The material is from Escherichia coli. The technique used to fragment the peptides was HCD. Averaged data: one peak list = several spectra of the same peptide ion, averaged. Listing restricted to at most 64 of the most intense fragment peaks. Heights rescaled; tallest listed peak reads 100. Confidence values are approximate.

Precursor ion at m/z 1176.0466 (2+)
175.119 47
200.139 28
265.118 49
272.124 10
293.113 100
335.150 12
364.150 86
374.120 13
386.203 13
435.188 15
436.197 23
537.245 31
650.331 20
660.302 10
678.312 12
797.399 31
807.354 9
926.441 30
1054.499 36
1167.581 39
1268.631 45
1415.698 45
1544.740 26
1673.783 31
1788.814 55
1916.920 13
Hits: {"YEAAKDEEFTLQEFLTTC(+57.02)R": "secure, 99%"}
Mods: carbamidomethylation on C18
Chemical formula: C103H155N25O36S
Theoretical neutral mass: 2350.0787 Da
Backbone bonds with an ion: 17 of 18
Organism: Escherichia coli
Fragment assignments: b2 = 293.113, b3 = 364.150, y14 = 1788.814, a2 = 265.118, y1 = 175.119, y11 = 1415.698, y10 = 1268.631, y9 = 1167.581, y8 = 1054.499, y13 = 1673.783, y4 = 537.245, y6 = 797.399, y7 = 926.441, internal AK = 200.139, y12 = 1544.740, y3 = 436.197, y5 = 650.331, b4 = 435.188, y15 = 1916.920, internal AAKD = 386.203, internal DEE = 374.120, b6 = 678.312, y2 = 335.150, internal EAA = 272.124, b6-H2O = 660.302, b7 = 807.354